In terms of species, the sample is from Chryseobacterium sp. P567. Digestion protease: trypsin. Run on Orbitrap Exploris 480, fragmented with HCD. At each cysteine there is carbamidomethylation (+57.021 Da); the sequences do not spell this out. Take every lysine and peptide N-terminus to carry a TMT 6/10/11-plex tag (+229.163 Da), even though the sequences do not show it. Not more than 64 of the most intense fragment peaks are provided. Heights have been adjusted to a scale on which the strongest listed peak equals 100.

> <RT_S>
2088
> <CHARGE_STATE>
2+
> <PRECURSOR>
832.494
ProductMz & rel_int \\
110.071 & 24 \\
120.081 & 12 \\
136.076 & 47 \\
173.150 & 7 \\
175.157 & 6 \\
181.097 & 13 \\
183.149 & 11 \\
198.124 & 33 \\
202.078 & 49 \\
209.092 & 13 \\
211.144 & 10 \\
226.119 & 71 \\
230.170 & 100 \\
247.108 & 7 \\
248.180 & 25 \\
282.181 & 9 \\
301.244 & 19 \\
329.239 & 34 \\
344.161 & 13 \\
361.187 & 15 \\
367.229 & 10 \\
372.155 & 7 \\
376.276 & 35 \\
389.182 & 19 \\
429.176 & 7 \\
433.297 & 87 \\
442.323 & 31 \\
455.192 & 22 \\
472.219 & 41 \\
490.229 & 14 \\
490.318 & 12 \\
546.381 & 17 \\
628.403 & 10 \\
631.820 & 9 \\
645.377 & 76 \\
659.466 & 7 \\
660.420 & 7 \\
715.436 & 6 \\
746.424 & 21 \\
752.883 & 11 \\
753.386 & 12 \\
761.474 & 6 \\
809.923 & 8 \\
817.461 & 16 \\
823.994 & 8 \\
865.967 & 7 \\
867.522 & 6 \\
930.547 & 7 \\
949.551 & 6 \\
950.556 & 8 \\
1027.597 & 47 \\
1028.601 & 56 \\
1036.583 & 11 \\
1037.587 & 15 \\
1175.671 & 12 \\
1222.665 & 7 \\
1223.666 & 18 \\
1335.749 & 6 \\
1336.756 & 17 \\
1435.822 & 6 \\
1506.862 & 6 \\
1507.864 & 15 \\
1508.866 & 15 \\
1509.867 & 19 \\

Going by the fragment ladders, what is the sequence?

Precursor m/z 832.494, charge 2+, neutral mass 1662.973 Da.

Starting from water plus a proton (19.018), the y series reads from the C-terminus:
y1 376.276: +357.258 = K(+229.16)
y2 490.318: +114.042 = N
y4 660.420: +170.102 = perhaps A + V, or G + L/I (order unknown)
y5 761.474: +101.054 = T
y7 949.551: +188.077 = perhaps G + M, or S + T (order unknown)
y8 1036.583: +87.032 = S
y9 1222.665: +186.082 = W
y10 1335.749: +113.084 = L/I
From the last y ion to the intact peptide (MH+): 328.23 = V with the terminal +229.16

b series, read from the N-terminus, starting from a proton (1.007):
b1 329.239: +328.232 = V with the terminal +229.16
b2 442.323: +113.084 = L/I
b3 628.403: +186.080 = W
b4 715.436: +87.033 = S

From these steps alone: VLWS<gap 188.077>T<gap 170.102>NK. L stands for leucine or isoleucine, which have the same mass.

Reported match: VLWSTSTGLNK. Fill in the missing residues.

- TS: calculated 188.080, observed 188.077
- GL: calculated 170.106, observed 170.102
Peptide mass: 1662.971 Da (calculated).

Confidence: almost certain
Peak identities:
cleaved tag: 230.170
a1+: 301.244
b1+: 329.239
y1+: 376.276
b2+: 442.323
y2+: 490.318
b3+: 628.403
y4+: 660.420
b4+: 715.436
y5+: 761.474
y7+: 949.551
y8+: 1036.583
y9+: 1222.665
y10+: 1335.749